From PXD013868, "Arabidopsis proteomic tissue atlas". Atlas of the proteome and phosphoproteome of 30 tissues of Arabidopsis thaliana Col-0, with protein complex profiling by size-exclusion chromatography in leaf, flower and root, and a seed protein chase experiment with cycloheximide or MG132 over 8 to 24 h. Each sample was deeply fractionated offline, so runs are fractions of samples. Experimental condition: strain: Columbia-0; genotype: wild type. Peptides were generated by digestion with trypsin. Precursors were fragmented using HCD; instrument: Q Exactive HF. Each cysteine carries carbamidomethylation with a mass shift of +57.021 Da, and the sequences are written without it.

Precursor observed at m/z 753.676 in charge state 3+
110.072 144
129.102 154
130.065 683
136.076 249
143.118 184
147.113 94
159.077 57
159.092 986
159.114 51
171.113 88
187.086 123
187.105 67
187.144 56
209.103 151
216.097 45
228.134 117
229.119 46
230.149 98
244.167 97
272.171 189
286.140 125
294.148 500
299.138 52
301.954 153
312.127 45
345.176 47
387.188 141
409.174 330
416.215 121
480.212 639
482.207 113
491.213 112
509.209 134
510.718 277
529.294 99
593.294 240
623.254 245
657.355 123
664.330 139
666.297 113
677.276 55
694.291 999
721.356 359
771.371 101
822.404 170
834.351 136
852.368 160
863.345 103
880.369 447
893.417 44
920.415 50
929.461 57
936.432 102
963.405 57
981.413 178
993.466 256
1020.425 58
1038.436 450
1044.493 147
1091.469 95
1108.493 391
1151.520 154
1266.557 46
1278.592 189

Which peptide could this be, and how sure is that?
HANGENAWTGIDGNTGAIADM(ox)K (confident)

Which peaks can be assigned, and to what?
110.072 (imm. H) | 129.102 (y1-18) | 143.118 (int GI-28) | 147.113 (y1) | 159.077 (int TG) | 159.092 (imm. W) | 171.113 (int GI) | 209.103 (b2) | 216.097 (int NT) | 229.119 (int ID) | 230.149 (y2-64) | 286.140 (int GID) | 294.148 (y2) | 312.127 (b6^2) | 345.176 (y3-64) | 387.188 (int TGID) | 409.174 (y3) | 416.215 (y4-64) | 480.212 (y4) | 482.207 (b9-18^2) | 491.213 (b9^2) | 509.209 (b5) | 510.718 (b10-18^2) | 529.294 (y5-64) | 593.294 (y5) | 623.254 (b6) | 657.355 (y7-64) | 664.330 (y6) | 666.297 (a7) | 694.291 (b7) | 721.356 (y7) | 822.404 (y8) | 852.368 (a8) | 863.345 (b8-17) | 880.369 (b8) | 929.461 (y10-64) | 963.405 (b9-18) | 981.413 (b9) | 993.466 (y10) | 1020.425 (b10-18) | 1038.436 (b10) | 1044.493 (y11-64) | 1091.469 (y11-17) | 1108.493 (y11) | 1151.520 (b11) | 1266.557 (b12) | 1278.592 (y13)

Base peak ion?
The ion at m/z 694.291 is b7, corresponding to the first 7 residues (HANGENA), charge 1+.

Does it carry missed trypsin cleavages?
None.

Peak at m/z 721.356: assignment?
mz=721.356; ion=y7; description=the last 7 residues (GAIADMK), charge 1+

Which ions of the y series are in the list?
y1, y2, y3, y4, y5, y6, y7, y8, y10, y11 and y13.